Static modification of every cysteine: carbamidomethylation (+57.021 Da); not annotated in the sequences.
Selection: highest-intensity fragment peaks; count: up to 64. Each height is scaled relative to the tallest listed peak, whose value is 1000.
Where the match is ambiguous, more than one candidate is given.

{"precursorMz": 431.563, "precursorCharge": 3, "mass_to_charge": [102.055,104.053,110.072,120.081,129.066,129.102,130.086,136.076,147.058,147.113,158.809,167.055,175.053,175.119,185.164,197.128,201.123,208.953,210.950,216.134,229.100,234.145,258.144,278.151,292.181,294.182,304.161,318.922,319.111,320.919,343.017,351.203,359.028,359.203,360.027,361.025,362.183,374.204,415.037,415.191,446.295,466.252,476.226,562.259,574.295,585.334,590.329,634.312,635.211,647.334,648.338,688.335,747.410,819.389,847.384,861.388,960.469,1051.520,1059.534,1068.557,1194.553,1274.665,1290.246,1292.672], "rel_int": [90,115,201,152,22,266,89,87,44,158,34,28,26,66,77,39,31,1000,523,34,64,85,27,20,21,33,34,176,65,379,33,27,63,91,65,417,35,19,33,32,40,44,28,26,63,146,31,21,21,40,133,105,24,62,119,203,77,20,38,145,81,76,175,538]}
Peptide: (-17.03)-QIHNFSHLVSK, 0.99
Formula: C59H89N17O16
Explained intensity: 31%
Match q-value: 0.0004
Source protein: Large subunit GTPase 1 homolog (LSG1, Q9H089)
Protein positions: 356-366
Residues the ladder does not order: Q1-I2, F5-S6
Fragment annotation: 147.11 y1+, 234.15 y2+, 446.30 y4+, 292.18 y5++, 466.25 y8++, 1068.56 y9+, 362.18 b3+, 476.23 b4+, 847.38 b7+, 960.47 b8+, 1059.53 b9+, 129.10 y1-H2O+, 130.09 y1-NH3+, 216.13 y2-H2O+, 415.19 b7-H2O++, 197.13 a2+, 819.39 a7+, 1292.67 p+, 110.07 imm. H, 120.08 imm. F

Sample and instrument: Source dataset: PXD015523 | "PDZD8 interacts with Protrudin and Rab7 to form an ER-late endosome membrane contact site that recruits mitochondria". The sample under study is from Homo sapiens. Recorded for this sample: strain: HCT116; material: cells; treatment: DSP crosslinking; extract: immunoprecipitation, on-bead tryptic digest. Proteins were digested with trypsin. Spectrometer: Q Exactive Plus. The software merged each recognised isotope cluster into one peak at charge 1.